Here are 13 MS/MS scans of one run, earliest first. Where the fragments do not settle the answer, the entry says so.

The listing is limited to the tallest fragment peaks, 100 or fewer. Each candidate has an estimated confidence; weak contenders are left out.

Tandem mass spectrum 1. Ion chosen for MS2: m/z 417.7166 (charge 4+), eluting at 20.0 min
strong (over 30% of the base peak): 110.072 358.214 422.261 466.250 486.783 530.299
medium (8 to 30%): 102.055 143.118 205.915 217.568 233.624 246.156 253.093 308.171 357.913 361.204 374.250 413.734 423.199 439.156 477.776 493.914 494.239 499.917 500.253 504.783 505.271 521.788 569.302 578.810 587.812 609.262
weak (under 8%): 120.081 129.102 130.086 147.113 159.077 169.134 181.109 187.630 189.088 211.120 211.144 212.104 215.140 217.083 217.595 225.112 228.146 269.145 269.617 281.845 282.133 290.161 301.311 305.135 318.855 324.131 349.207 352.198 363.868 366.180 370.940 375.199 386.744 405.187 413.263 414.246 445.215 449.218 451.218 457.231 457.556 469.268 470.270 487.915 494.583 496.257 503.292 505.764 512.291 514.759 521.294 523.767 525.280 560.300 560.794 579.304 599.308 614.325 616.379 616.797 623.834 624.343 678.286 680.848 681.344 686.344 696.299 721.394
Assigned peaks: 102.055 (imm(E)) | 110.072 (imm(H)) | 129.102 (y1-H2O) | 130.086 (y1-NH3) | 143.118 (a2) | 147.113 (y1) | 187.630 (y3(2+)) | 189.088 (internal-SE-CO) | 212.104 (b4(2+)) | 217.083 (internal-SE) | 228.146 (internal-AR) | 253.093 (internal-HD) | 281.845 (y7(3+)) | 290.161 (b3-H2O) | 305.135 (b6(2+)) | 308.171 (b3) | 324.131 (internal-HDA) | 366.180 (internal-IHD) | 374.250 (y3) | 386.744 (y6(2+)) | 405.187 (b4-H2O) | 422.261 (y7(2+)) | 423.199 (b4) | 439.156 (internal-HDAD) | 470.270 (internal-EARI) | 477.776 (y8-H2O(2+)) | 486.783 (y8(2+)) | 494.239 (b5) | 499.917 (y13(3+)) | 500.253 (y13(3+) isotope) | 503.292 (y4) | 521.294 (y9-H2O(2+)) | 521.788 (y9-NH3(2+)) | 530.299 (y9(2+)) | 578.810 (y10-H2O(2+)) | 579.304 (y10-NH3(2+)) | 587.812 (y10(2+)) | 609.262 (b6) | 614.325 (y11-H2O(2+)) | 616.379 (y5) | 678.286 (b7-H2O) | 680.848 (y12(2+)) | 681.344 (y12(2+) isotope) | 696.299 (b7)
What it could be:
1) GIHDADSEARIEARK (99%)
PTMs: none
Source protein: CLIP-associating protein 1 (Clasp1, Q80TV8)
Residues: 494-508
Protein's organism: Mus musculus

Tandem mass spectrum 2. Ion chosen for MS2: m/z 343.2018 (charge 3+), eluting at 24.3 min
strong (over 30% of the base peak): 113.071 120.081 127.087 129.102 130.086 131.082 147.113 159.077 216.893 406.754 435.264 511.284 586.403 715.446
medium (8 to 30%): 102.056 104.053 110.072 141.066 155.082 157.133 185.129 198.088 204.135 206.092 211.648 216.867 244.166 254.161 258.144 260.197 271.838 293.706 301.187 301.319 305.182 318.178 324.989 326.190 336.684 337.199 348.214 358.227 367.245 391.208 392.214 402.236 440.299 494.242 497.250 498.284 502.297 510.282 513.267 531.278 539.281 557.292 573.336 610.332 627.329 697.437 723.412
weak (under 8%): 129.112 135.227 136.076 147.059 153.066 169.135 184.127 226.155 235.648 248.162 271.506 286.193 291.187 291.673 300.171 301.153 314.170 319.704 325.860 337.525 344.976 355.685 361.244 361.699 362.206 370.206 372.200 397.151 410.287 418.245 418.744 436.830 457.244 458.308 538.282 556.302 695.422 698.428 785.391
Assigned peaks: 102.056 (imm(E)) | 129.102 (y1-H2O) | 129.112 (imm(R)) | 130.086 (y1-NH3) | 131.082 (a2) | 141.066 (b2-H2O) | 147.113 (y1) | 159.077 (b2) | 198.088 (b3-H2O) | 260.197 (y2) | 271.506 (y7(3+)) | 293.706 (y5(2+)) | 337.199 (p-H2O(3+)) | 337.525 (p-NH3(3+)) | 358.227 (y6(2+)) | 406.754 (y7(2+)) | 435.264 (y8(2+)) | 440.299 (internal-GRII) | 586.403 (y5) | 697.437 (y6-H2O) | 715.446 (y6)
What it could be:
1) GTGPEGRIIK (99%)
PTMs: none
Source protein: Dihydrolipoyllysine-residue acetyltransferase component of pyruvate dehydrogenase complex, mitochondrial (Dlat, Q8BMF4)
Residues: 372-381
Protein's organism: Mus musculus

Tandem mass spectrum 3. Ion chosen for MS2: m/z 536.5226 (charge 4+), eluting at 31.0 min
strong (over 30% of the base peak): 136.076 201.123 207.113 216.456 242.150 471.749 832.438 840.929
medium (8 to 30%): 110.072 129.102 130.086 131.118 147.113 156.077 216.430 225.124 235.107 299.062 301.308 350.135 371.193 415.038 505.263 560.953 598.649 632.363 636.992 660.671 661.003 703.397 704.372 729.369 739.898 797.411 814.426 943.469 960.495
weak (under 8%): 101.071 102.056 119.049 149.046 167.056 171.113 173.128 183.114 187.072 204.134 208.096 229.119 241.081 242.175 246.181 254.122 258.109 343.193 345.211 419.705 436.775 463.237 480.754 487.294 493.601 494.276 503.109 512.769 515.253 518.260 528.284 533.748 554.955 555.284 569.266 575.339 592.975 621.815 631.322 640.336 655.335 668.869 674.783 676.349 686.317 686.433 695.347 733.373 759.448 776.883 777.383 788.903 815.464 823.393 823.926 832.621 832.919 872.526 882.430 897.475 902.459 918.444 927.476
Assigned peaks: 101.071 (imm(Q)) | 102.056 (imm(E)) | 110.072 (imm(H)) | 129.102 (y1-H2O) | 130.086 (y1-NH3) | 136.076 (imm(Y)) | 147.113 (y1) | 201.123 (y2-NH3) | 207.113 (a2) | 235.107 (b2) | 258.109 (internal-DAA) | 350.135 (b3) | 493.601 (y13(3+)) | 560.953 (y15(3+)) | 598.649 (y16(3+)) | 636.992 (y17(3+)) | 660.671 (y18(3+)) | 661.003 (y18(3+) isotope) | 668.869 (y11(2+)) | 686.433 (y6) | 704.372 (y12(2+)) | 739.898 (y13(2+)) | 788.903 (y14-NH3(2+)) | 797.411 (y14(2+)) | 815.464 (y7) | 840.929 (y15(2+)) | 897.475 (y16(2+))
What it could be:
1) YADLSDAANRNHEALRQAK (99%)
PTMs: none
Source protein: Peripherin (Prph, P15331)
Residues: 295-313
Protein's organism: Mus musculus
Apparently also in the isolation window: IQEAGTEVVK (2+, m/z 537.30): 242.150 (b2) | 246.181 (y2) | 371.193 (b3) | 575.339 (y5) | 632.363 (y6) | 703.397 (y7) | 832.438 (y8) | 927.476 (b9) | 960.495 (y9)

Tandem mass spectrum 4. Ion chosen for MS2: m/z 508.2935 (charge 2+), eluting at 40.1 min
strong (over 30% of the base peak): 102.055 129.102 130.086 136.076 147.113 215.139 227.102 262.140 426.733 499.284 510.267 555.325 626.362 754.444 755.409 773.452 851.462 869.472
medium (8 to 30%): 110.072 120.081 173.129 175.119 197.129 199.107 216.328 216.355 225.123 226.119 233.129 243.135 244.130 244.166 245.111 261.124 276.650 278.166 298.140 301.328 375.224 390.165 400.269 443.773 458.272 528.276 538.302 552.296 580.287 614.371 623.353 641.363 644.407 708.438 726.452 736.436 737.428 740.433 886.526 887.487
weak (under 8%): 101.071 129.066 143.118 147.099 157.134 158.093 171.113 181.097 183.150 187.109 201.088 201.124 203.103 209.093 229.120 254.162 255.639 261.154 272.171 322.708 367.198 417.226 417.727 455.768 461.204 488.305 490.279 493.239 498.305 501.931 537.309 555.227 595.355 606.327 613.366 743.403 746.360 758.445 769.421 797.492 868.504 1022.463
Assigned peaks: 102.055 (a1) | 129.102 (y1-H2O) | 130.086 (y1-NH3) | 147.113 (y1) | 201.124 (internal-LD-CO) | 215.139 (a2) | 225.123 (b2-H2O) | 229.120 (internal-LD) | 243.135 (b2) | 244.130 (y2-H2O) | 245.111 (y2-NH3) | 255.639 (b4-H2O(2+)) | 262.140 (y2) | 322.708 (y5(2+)) | 375.224 (y3) | 426.733 (b7-NH3(2+)) | 443.773 (y7(2+)) | 488.305 (y4) | 498.305 (internal-RILD) | 499.284 (p-H2O(2+)) | 510.267 (b4-H2O) | 528.276 (b4) | 613.366 (a5) | 623.353 (b5-H2O) | 641.363 (b5) | 644.407 (y5) | 726.452 (a6) | 736.436 (b6-H2O) | 737.428 (b6-NH3) | 754.444 (b6) | 773.452 (y6) | 851.462 (b7-H2O) | 869.472 (b7) | 886.526 (y7)
What it could be:
1) ELERILDK (65%)
2) ELERLIDK (35%)

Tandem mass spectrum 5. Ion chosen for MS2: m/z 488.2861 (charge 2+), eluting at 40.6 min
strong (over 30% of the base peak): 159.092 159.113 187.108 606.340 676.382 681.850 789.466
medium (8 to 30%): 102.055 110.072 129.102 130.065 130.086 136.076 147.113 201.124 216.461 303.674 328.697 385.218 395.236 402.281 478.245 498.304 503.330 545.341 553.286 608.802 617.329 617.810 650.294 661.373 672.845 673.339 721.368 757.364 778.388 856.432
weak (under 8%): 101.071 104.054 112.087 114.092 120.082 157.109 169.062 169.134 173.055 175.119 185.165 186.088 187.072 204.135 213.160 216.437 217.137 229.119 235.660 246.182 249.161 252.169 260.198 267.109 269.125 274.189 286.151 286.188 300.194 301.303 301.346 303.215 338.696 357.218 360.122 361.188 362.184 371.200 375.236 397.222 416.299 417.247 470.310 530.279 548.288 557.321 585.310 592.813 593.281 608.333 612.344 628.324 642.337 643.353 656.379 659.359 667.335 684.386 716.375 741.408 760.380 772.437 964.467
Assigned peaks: 102.055 (imm(E)) | 104.054 (imm(M)) | 112.087 (imm(R-NH3)) | 129.102 (y1-H2O) | 130.086 (y1-NH3) | 147.113 (y1) | 159.113 (a2) | 187.108 (b2) | 260.198 (y2) | 300.194 (b3) | 338.696 (y5(2+)) | 395.236 (y6(2+)) | 416.299 (y3) | 530.279 (internal-LMER) | 545.341 (y4) | 659.359 (y5-NH3) | 676.382 (y5) | 716.375 (b6) | 772.437 (y6-NH3) | 789.466 (y6)
What it could be:
1) SVLMERLK (99%)
PTMs: none
Source protein: Scaffold attachment factor B1 (Safb, D3YXK2)
Residues: 55-62
Protein's organism: Mus musculus

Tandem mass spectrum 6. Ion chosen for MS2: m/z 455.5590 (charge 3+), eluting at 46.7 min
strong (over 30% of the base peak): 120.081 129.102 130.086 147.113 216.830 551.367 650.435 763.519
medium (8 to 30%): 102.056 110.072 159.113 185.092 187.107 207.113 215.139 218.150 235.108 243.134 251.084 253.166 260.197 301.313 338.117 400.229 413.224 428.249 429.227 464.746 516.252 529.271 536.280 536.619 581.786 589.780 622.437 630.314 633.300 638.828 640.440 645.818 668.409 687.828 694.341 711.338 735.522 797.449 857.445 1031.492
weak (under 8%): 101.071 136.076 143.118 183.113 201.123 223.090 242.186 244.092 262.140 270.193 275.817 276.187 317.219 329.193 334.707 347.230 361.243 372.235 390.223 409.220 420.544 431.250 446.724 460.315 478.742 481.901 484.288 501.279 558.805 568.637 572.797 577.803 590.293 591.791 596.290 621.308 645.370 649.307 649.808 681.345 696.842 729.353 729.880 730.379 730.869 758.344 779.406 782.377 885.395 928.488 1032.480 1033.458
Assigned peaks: 120.081 (imm(F)) | 129.102 (y1-H2O) | 130.086 (y1-NH3) | 147.113 (y1) | 159.113 (a2) | 187.107 (b2) | 262.140 (y2) | 338.117 (internal-SFC) | 429.227 (y7(2+)) | 464.746 (y8(2+)) | 516.252 (y9(2+)) | 589.780 (y10(2+)) | 633.300 (y11(2+)) | 645.370 (y5) | 711.338 (internal-PDRNLD) | 857.445 (y7) | 928.488 (y8) | 1031.492 (y9)
What it could be:
1) VSFCAPDRNLDK (99%)
PTMs: none
Source protein: Numb-like protein (Numbl, O08919)
Residues: 144-155
Protein's organism: Mus musculus
Apparently also in the isolation window: RTAAENDFVTLK (3+, m/z 455.58): 260.197 (y2) | 329.193 (b3) | 361.243 (y3) | 400.229 (b4) | 460.315 (y4) | 529.271 (b5) | 758.344 (b7)

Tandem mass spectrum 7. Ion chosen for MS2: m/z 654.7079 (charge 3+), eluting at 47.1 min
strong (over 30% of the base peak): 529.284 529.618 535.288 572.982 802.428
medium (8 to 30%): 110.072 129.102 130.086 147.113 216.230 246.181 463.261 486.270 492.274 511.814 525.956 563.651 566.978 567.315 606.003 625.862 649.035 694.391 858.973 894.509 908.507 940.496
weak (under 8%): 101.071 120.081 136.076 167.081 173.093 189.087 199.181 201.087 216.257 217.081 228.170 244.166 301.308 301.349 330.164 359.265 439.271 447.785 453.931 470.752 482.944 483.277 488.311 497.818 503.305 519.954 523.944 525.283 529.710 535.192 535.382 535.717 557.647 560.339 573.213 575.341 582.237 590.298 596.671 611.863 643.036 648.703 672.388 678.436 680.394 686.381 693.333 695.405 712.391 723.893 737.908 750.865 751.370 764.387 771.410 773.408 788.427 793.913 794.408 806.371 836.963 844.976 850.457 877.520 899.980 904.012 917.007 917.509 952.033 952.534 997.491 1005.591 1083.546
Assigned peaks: 101.071 (imm(Q)) | 110.072 (imm(H)) | 129.102 (y1-H2O) | 130.086 (y1-NH3) | 147.113 (y1) | 228.170 (y2-H2O) | 246.181 (y2) | 330.164 (internal-SEL) | 359.265 (y3) | 439.271 (b8-NH3(2+)) | 447.785 (b8(2+)) | 470.752 (y8(2+)) | 488.311 (y4) | 503.305 (b9-NH3(2+)) | 511.814 (b9(2+)) | 560.339 (b10(2+)) | 575.341 (y5) | 582.237 (internal-PMHSE) | 625.862 (b11(2+)) | 648.703 (p-H2O(3+)) | 649.035 (p-NH3(3+)) | 678.436 (b6-NH3) | 694.391 (b12(2+)) | 737.908 (b13(2+)) | 793.913 (b14-NH3(2+)) | 794.408 (b14-NH3(2+) isotope) | 802.428 (b14(2+)) | 850.457 (b15-NH3(2+)) | 858.973 (b15(2+)) | 894.509 (y16-H2O(2+)) | 908.507 (b16(2+)) | 940.496 (y8) | 1005.591 (b9-NH3)
What it could be:
1) RIRVGLQAQPMHSELVK (99%)
PTMs: none
Source protein: Ankyrin-2 (Ank2, Q8C8R3)
Residues: 1158-1174
Protein's organism: Mus musculus

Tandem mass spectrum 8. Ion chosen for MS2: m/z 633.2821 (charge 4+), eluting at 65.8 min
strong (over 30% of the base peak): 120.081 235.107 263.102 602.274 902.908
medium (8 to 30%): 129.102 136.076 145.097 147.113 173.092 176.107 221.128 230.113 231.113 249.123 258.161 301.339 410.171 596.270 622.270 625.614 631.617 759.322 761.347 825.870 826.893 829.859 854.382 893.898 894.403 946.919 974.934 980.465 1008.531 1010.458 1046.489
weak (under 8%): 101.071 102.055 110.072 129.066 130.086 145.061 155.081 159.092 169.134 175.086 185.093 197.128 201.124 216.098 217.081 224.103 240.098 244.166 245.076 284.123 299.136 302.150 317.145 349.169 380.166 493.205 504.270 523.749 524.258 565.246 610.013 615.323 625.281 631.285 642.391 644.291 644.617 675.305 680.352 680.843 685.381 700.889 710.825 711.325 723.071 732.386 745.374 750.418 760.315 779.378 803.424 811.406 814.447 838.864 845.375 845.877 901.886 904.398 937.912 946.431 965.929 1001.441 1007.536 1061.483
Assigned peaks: 101.071 (internal-AG-CO) | 102.055 (imm(E)) | 110.072 (imm(H)) | 120.081 (imm(F)) | 129.066 (internal-AG) | 129.102 (y1-H2O) | 130.086 (y1-NH3) | 145.061 (internal-GS) | 145.097 (internal-TA-CO) | 147.113 (y1) | 155.081 (internal-PG) | 173.092 (internal-TA) | 185.093 (internal-SP) | 216.098 (internal-AGS) | 217.081 (internal-TD) | 221.128 (internal-FT-CO) | 230.113 (internal-TAG) | 231.113 (internal-FT-H2O) | 235.107 (a2) | 249.123 (internal-FT) | 263.102 (b2) | 284.123 (internal-PGE) | 299.136 (internal-GSPG) | 317.145 (internal-TAGS) | 349.169 (y3) | 380.166 (y7(2+)) | 410.171 (b3) | 493.205 (b4-H2O) | 565.246 (y5) | 602.274 (y17(3+)) | 622.270 (y6) | 631.285 (y18(3+)) | 631.617 (y18(3+) isotope) | 675.305 (y12(2+)) | 710.825 (y13(2+)) | 711.325 (y13(2+) isotope) | 759.322 (y7) | 761.347 (y14(2+)) | 825.870 (y15(2+)) | 845.375 (y16-H2O(2+)) | 845.877 (y16-H2O(2+) isotope) | 854.382 (y16(2+)) | 893.898 (y17-H2O(2+)) | 894.403 (y17-H2O(2+) isotope) | 902.908 (y17(2+)) | 937.912 (y18-NH3(2+)) | 946.431 (y18(2+)) | 965.929 (y19-H2O(2+)) | 974.934 (y19(2+)) | 1001.441 (y20-H2O(2+)) | 1010.458 (y20(2+))
What it could be:
1) DFFTAGSPGETAFRATDHGSESDK (99%)
PTMs: none

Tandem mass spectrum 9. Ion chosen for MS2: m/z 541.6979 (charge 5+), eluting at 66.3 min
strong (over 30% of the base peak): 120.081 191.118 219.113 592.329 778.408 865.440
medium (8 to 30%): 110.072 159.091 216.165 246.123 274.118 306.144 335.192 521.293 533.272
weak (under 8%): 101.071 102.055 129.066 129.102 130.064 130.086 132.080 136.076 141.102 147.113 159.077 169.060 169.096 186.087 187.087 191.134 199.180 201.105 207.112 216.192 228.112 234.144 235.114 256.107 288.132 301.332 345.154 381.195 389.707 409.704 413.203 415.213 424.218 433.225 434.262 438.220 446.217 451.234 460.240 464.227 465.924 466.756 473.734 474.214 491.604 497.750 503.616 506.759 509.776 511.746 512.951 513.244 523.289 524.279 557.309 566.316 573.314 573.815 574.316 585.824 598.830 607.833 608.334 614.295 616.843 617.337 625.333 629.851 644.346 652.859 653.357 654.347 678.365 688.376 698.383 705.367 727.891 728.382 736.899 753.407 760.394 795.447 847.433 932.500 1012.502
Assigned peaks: 101.071 (imm(Q)) | 102.055 (imm(E)) | 110.072 (imm(H)) | 389.707 (y7-NH3(2+)) | 451.234 (b8-H2O(2+)) | 460.240 (b8(2+)) | 466.756 (y8(2+)) | 491.604 (y14(3+)) | 509.776 (b9(2+)) | 523.289 (y9(2+)) | 557.309 (b10-H2O(2+)) | 566.316 (b10(2+)) | 573.815 (y10(2+)) | 574.316 (y10(2+) isotope) | 607.833 (b11-H2O(2+)) | 608.334 (b11-NH3(2+)) | 616.843 (b11(2+)) | 625.333 (y5) | 644.346 (y12-NH3(2+)) | 652.859 (y12(2+)) | 653.357 (y12(2+) isotope) | 688.376 (y13(2+)) | 727.891 (y14-H2O(2+)) | 728.382 (y14-NH3(2+)) | 736.899 (y14(2+)) | 778.408 (y7-NH3) | 795.447 (y7) | 932.500 (y8)
What it could be:
1) HPAQLRTDVLTPAGTTIHGLHALER (90%)
PTMs: none
Source protein: Pyrroline-5-carboxylate reductase 3 (Pycr3, Q9DCC4)
Residues: 226-250
Protein's organism: Mus musculus
Apparently also in the isolation window: AFSWASVTSK (2+, m/z 542.28): 147.113 (y1) | 219.113 (b2) | 234.144 (y2) | 306.144 (b3) | 335.192 (y3) | 434.262 (y4) | 521.293 (y5) | 592.329 (y6) | 865.440 (y8) | 1012.502 (y9)

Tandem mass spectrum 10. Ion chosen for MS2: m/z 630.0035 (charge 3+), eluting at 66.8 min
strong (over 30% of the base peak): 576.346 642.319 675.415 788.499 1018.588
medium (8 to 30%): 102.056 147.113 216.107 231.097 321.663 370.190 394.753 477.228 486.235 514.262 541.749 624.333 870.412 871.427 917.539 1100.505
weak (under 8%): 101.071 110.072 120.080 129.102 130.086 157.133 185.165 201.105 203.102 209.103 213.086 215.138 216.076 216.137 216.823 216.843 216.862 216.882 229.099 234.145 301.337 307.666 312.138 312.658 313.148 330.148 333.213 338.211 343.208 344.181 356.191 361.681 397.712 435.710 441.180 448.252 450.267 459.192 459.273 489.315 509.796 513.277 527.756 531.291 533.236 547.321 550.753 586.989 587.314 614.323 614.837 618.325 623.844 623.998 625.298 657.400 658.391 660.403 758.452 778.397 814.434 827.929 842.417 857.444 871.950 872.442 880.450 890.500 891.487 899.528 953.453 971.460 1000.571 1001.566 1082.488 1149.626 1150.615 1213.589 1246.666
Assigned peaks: 101.071 (imm(Q)) | 102.056 (a1) | 129.102 (y1-H2O) | 130.086 (y1-NH3) | 147.113 (y1) | 201.105 (internal-PM-CO) | 203.102 (internal-TE-CO) | 213.086 (internal-TE-H2O) | 216.137 (y2-H2O) | 229.099 (internal-PM) | 231.097 (internal-TE) | 234.145 (y2) | 312.138 (internal-PMT-H2O) | 312.658 (b5-H2O(2+)) | 313.148 (b5-NH3(2+)) | 321.663 (b5(2+)) | 330.148 (internal-PMT) | 333.213 (y3) | 338.211 (y6(2+)) | 343.208 (internal-VSR) | 344.181 (internal-TEI) | 361.681 (b6-NH3(2+)) | 370.190 (b6(2+)) | 394.753 (y7(2+)) | 435.710 (b7(2+)) | 450.267 (y8-H2O(2+)) | 459.192 (internal-PMTE) | 459.273 (y8(2+)) | 477.228 (b8-H2O(2+)) | 486.235 (b8(2+)) | 489.315 (y4) | 509.796 (y9(2+)) | 513.277 (internal-RLDQ) | 514.262 (b4) | 541.749 (b9-H2O(2+)) | 550.753 (b9(2+)) | 576.346 (y5) | 586.989 (y15(3+)) | 614.323 (a5) | 614.837 (y11-H2O(2+)) | 623.844 (y11(2+)) | 623.998 (p-H2O(3+)) | 624.333 (p-NH3(3+)) | 625.298 (b5-NH3) | 642.319 (b5) | 657.400 (y6-H2O) | 658.391 (y6-NH3) | 675.415 (y6) | 778.397 (b13(2+)) | 788.499 (y7) | 827.929 (b14(2+)) | 842.417 (a7) | 870.412 (b7) | 899.528 (y8-H2O) | 917.539 (y8) | 953.453 (b8-H2O) | 971.460 (b8) | 1000.571 (y9-H2O) | 1001.566 (y9-NH3) | 1018.588 (y9) | 1082.488 (b9-H2O) | 1100.505 (b9) | 1149.626 (y10) | 1213.589 (b10)
What it could be:
1) ERLDQPMTEIVSRVSK (95%)
PTMs: none
Source protein: Ubiquitin-like modifier-activating enzyme 1 (Uba1, Q02053)
Residues: 1009-1024
Protein's organism: Mus musculus

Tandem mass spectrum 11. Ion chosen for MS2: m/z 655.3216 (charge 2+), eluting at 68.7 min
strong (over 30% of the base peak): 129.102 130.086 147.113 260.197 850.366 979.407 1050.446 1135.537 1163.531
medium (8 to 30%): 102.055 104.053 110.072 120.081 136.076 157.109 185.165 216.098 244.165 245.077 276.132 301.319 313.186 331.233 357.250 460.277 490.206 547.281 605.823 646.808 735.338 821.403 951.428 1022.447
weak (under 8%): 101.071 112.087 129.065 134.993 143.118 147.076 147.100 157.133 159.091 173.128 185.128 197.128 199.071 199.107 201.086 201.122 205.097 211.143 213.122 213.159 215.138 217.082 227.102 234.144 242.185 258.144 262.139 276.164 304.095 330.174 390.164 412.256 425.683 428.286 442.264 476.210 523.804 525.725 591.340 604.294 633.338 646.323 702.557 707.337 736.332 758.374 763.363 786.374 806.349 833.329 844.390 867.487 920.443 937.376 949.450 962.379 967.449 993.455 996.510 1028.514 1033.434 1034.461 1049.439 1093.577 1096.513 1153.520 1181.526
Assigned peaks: 102.055 (imm(E)) | 104.053 (imm(M)) | 112.087 (imm(R-NH3)) | 120.081 (imm(F)) | 129.102 (y1-H2O) | 130.086 (y1-NH3) | 147.113 (y1) | 157.133 (internal-AL-CO) | 159.091 (imm(W)) | 185.128 (internal-AL) | 201.086 (internal-EA) | 205.097 (internal-GF) | 217.082 (internal-DE-CO) | 242.185 (y2-H2O) | 245.077 (internal-DE) | 260.197 (y2) | 304.095 (internal-GMD) | 331.233 (y3) | 425.683 (b7(2+)) | 442.264 (y4-H2O) | 460.277 (y4) | 490.206 (b8(2+)) | 525.725 (b9(2+)) | 547.281 (b4) | 604.294 (b5) | 646.323 (p-H2O(2+)) | 646.808 (p-NH3(2+)) | 735.338 (b6) | 763.363 (y7) | 833.329 (b7-NH3) | 850.366 (b7) | 949.450 (y9-H2O) | 962.379 (b8-NH3) | 967.449 (y9) | 979.407 (b8) | 1022.447 (a9) | 1050.446 (b9) | 1135.537 (a10) | 1153.520 (y10) | 1163.531 (b10)
What it could be:
1) RWGFGMDEALK (99%)
PTMs: none
Source protein: Regulator of G-protein signaling 7 (Rgs7, O54829)
Residues: 329-339
Protein's organism: Mus musculus

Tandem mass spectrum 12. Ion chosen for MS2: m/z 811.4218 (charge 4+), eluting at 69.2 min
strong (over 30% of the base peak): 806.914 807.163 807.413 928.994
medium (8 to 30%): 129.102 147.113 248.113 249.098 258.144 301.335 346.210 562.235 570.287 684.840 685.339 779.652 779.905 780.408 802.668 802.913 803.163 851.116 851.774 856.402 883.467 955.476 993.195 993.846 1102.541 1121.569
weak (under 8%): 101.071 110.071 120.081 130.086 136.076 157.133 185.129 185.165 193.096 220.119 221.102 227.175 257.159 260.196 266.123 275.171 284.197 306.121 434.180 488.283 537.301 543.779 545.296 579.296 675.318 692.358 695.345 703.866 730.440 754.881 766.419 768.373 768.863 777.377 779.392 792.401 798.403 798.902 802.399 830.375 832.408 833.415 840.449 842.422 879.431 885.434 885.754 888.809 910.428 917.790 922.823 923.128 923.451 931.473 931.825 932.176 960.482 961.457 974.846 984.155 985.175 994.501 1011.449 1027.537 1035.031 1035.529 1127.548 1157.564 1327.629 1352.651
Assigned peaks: 101.071 (a1) | 110.071 (imm(H)) | 129.102 (y1-H2O) | 130.086 (y1-NH3) | 147.113 (y1) | 157.133 (internal-LA-CO) | 185.129 (internal-LA) | 227.175 (internal-IL) | 248.113 (b2-H2O) | 249.098 (b2-NH3) | 257.159 (y2-H2O) | 258.144 (y2-NH3) | 266.123 (b2) | 275.171 (y2) | 306.121 (b3-NH3) | 346.210 (y3) | 434.180 (b4-NH3) | 543.779 (b10-NH3(2+)) | 562.235 (b5-NH3) | 579.296 (b11-NH3(2+)) | 675.318 (b6-NH3) | 684.840 (b13-H2O(2+)) | 685.339 (b19(3+)) | 692.358 (b6) | 730.440 (y7) | 777.377 (b15-NH3(2+)) | 780.408 (y14(2+)) | 806.914 (p-H2O(4+)) | 807.163 (p-NH3(4+)) | 807.413 (p-NH3(4+) isotope) | 833.415 (b16-H2O(2+)) | 842.422 (b16(2+)) | 851.116 (y24(3+)) | 888.809 (y25(3+)) | 928.994 (y17(2+)) | 993.195 (y28(3+)) | 1035.031 (y19(2+)) | 1035.529 (y19(2+) isotope) | 1157.564 (b11-NH3) | 1327.629 (b25-NH3(2+))
What it could be:
1) QHGQQLPRASAPDPSIPWSRSTDGTILAQK (90%)
PTMs: none
Source protein: Metabotropic glycine receptor (Gpr158, Q8C419)
Residues: 44-73
Protein's organism: Mus musculus

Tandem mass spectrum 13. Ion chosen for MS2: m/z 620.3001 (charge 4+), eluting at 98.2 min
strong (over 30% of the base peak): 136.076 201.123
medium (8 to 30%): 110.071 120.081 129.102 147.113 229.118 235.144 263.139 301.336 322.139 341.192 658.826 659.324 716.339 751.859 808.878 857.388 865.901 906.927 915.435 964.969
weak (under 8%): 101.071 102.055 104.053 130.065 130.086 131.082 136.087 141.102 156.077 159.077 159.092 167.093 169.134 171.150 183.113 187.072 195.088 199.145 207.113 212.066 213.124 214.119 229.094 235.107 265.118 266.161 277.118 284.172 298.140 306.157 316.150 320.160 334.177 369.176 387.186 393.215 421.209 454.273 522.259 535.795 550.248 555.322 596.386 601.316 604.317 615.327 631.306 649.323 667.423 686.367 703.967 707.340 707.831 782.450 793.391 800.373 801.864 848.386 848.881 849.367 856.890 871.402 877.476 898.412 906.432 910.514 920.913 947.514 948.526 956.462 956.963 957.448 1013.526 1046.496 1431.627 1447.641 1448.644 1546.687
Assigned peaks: 104.053 (imm(M)) | 110.071 (imm(H)) | 129.102 (y1-H2O) | 130.086 (y1-NH3) | 131.082 (internal-SA-CO) | 136.076 (imm(Y)) | 147.113 (y1) | 159.077 (internal-SA) | 167.093 (internal-GH-CO) | 171.150 (internal-VV-CO) | 187.072 (internal-AD) | 195.088 (internal-GH) | 199.145 (internal-VV) | 201.123 (a2) | 207.113 (internal-AY-CO) | 214.119 (internal-VN) | 229.094 (internal-NN) | 229.118 (b2) | 235.107 (internal-AY) | 235.144 (internal-YV-CO) | 263.139 (internal-YV) | 266.161 (y2-H2O) | 284.172 (y2) | 298.140 (b3-H2O) | 316.150 (b3) | 322.139 (internal-SAY) | 334.177 (internal-AYV) | 341.192 (y3) | 369.176 (b4-H2O) | 387.186 (b4) | 421.209 (internal-SAYV) | 454.273 (y4) | 522.259 (a5) | 535.795 (y9(2+)) | 550.248 (b5) | 555.322 (y5) | 601.316 (y10(2+)) | 631.306 (b6-H2O) | 649.323 (b6) | 658.826 (y11(2+)) | 659.324 (y11(2+) isotope) | 686.367 (y6) | 707.340 (y12-H2O(2+)) | 707.831 (y12-NH3(2+)) | 716.339 (y12(2+)) | 751.859 (y13(2+)) | 800.373 (y14-NH3(2+)) | 808.878 (y14(2+)) | 856.890 (y15-H2O(2+)) | 857.388 (y15-NH3(2+)) | 865.901 (y15(2+)) | 906.432 (y16-H2O(2+)) | 906.927 (y16-NH3(2+)) | 915.435 (y16(2+)) | 956.462 (y17-NH3(2+)) | 956.963 (y17-NH3(2+) isotope) | 964.969 (y17(2+)) | 1046.496 (y18(2+))
What it could be:
1) DLSAYVVNNADDMDRIMTLGHK (99%)
PTMs: none
Source protein: Kinesin-like protein KIF3A (Kif3a, P28741)
Residues: 183-204
Protein's organism: Mus musculus

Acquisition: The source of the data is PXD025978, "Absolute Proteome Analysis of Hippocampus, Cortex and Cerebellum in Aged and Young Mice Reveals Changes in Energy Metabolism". Species of origin: Mus musculus. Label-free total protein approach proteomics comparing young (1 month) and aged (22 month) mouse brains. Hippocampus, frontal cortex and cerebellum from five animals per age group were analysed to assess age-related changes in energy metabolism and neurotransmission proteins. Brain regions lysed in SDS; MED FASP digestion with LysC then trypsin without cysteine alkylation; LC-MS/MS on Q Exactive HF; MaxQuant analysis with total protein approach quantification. Proteolysis was carried out with trypsin. Instrument used: Q Exactive HF. Fragmentation used: HCD.